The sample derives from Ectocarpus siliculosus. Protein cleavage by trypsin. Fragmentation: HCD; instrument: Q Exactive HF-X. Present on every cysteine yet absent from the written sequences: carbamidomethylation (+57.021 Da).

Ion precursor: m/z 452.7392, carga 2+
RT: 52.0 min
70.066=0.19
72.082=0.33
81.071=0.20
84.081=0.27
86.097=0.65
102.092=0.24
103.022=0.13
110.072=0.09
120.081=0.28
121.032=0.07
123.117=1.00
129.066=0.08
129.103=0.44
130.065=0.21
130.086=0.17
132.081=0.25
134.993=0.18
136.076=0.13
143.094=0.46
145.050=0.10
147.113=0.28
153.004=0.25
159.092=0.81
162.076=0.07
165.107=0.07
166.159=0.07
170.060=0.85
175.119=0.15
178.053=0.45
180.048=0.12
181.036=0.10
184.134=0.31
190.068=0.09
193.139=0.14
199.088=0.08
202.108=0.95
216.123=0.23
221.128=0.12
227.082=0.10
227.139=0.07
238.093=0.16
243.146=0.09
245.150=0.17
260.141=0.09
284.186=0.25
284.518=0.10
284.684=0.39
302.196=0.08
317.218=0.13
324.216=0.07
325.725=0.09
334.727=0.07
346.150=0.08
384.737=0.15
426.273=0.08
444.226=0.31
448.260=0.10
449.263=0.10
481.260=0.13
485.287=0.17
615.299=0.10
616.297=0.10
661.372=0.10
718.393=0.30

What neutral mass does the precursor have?
903.464 Da. Working: subtract the proton mass 1.00728 from the m/z, then multiply by 2.

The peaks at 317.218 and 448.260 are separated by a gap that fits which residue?
The match is methionine (M): gap 131.042, residue mass 131.040.

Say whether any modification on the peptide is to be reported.
Modifications to report: none.

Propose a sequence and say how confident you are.
WGGGVMGLK - high

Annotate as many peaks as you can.
imm(V)	72.082
imm(K-17)	84.081
imm(L/I)	86.097
y1-18	129.103
y1-17	130.086
y1	147.113
imm(W)	159.092
y4-17^2+	216.123
y3	317.218
p-17^2+	444.226
y4	448.260
y7	661.372
y8	718.393

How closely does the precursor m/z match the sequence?
Error in ppm: +0.2 (calculated m/z 452.7391).

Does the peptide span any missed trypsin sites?
Zero.